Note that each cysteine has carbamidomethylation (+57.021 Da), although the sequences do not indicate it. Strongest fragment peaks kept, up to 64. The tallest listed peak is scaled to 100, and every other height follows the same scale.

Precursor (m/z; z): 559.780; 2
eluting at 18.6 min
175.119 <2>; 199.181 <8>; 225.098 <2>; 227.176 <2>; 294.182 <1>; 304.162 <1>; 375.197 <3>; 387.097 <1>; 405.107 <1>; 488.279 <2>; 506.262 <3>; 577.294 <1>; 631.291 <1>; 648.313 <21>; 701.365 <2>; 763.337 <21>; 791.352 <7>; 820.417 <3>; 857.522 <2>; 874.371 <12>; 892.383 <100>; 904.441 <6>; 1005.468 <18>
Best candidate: LIEDCLAER [secure]
Share of listed intensity explained: 88%
Backbone bonds with an ion: 8 of 8
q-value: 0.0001
Taxon: Chlamydomonas reinhardtii
Neutral mass: 1117.545 Da
Fragment annotation:
y1: 175.119
a2: 199.181
b2: 227.176
y2: 304.162
y3: 375.197
internal-EDC-H2O: 387.097
internal-EDC: 405.107
y4: 488.279
y5-NH3: 631.291
y5: 648.313
y6: 763.337
y7-H2O: 874.371
y7: 892.383
y8: 1005.468

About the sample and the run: The biological source of the sample is Chlamydomonas reinhardtii. Sample details: material: cells, membrane-enriched pellet; treatment: control (UV-B blocked); time: 16 h; medium: High Salt Medium. Enzyme used for proteolysis: trypsin. For these measurements the instrument was Q Exactive HF.